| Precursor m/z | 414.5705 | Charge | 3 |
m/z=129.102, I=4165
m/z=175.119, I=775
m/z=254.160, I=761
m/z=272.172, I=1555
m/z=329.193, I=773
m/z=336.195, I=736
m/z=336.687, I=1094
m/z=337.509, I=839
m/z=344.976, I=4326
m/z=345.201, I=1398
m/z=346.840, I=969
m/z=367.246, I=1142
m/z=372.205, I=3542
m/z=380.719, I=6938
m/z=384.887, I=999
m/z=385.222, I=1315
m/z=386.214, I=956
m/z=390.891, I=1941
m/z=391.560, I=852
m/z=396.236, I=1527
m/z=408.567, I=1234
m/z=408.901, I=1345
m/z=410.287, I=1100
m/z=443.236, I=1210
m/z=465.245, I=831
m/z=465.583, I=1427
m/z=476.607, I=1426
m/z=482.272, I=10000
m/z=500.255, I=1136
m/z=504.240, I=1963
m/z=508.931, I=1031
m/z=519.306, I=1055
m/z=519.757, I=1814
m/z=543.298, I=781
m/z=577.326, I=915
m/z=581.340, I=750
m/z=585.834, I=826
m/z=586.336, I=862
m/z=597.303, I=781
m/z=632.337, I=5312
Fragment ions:
482.272 → b4
380.719 → y6(2+)
632.337 → y5
372.205 → y6-NH3(2+)
504.240 → y4
408.901 → precursor-H2O(3+) 13C
408.567 → precursor-H2O(3+)
367.246 → b3
465.245 → b4-NH3
543.298 → y9(2+)
175.119 → b3-H2O(2+)
254.160 → b2
Likeliest peptide: RPLDKKREEA
Confidence in the match: 0.99
Competing matches: none close
Share of listed intensity explained: 48%
From protein: Fibrinogen beta chain (FGB, P02675)
Precursor neutral mass: 1240.690 Da
Residues whose order the peaks leave open: R7-A10

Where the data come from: The sample is from Homo sapiens. Was there a digestion step? No, the peptides were measured without protease treatment. Setup: Orbitrap Fusion Lumos, HCD.